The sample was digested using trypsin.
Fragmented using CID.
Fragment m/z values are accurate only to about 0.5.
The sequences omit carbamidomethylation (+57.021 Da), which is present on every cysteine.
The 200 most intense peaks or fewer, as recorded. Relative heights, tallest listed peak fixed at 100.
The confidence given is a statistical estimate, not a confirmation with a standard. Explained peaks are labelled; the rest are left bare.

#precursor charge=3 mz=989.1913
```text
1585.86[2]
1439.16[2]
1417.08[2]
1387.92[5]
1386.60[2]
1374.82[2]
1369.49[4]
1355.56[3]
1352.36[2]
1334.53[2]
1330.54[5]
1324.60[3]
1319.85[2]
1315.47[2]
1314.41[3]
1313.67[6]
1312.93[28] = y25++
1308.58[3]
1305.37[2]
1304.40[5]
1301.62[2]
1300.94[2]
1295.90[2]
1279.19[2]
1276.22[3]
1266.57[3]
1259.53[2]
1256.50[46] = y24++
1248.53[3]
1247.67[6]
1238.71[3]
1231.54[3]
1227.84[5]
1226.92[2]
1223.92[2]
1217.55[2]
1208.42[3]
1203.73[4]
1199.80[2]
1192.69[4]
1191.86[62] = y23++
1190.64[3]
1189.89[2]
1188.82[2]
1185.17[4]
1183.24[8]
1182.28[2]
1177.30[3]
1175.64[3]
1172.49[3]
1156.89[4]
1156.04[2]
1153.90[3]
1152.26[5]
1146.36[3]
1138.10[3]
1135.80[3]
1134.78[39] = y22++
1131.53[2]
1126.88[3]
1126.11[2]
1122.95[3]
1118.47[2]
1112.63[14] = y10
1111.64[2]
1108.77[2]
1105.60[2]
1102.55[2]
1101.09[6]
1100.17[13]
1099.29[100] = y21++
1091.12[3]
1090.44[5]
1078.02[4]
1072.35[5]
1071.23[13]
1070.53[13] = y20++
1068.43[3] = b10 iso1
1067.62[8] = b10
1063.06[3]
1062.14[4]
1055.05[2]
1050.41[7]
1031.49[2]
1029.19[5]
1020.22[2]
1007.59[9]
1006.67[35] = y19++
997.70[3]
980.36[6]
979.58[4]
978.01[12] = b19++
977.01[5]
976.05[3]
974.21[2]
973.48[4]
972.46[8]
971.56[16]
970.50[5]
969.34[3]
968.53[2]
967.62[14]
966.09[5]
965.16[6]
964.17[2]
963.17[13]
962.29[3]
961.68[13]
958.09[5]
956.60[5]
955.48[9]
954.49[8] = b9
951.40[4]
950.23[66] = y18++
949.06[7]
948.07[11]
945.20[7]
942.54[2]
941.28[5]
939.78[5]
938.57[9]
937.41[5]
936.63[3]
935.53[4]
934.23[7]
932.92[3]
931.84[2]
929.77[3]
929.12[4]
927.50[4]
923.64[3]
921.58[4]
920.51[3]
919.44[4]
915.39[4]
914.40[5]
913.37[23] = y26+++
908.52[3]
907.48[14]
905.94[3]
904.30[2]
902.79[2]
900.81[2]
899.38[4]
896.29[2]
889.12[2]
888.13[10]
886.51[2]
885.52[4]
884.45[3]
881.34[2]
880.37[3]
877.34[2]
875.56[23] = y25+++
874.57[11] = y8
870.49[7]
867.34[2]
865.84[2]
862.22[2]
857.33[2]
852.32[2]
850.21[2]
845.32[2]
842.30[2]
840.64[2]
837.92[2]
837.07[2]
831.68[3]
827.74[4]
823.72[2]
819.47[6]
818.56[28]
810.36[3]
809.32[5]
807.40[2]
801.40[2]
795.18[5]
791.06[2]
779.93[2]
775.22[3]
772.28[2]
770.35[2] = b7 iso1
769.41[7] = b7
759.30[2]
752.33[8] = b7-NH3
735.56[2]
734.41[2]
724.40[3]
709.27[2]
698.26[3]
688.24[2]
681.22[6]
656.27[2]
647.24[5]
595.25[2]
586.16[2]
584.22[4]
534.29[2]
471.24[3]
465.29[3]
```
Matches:
#1 VEILENAGQLPLAYVTAATHGLTEIADR [probable]
Monoisotopic mass: 2964.5557 Da
Error: -1.2 ppm
Precursor neutral mass: 2964.552 Da
Residues whose order the peaks leave open: V1-E2, P11-A18, G21-R28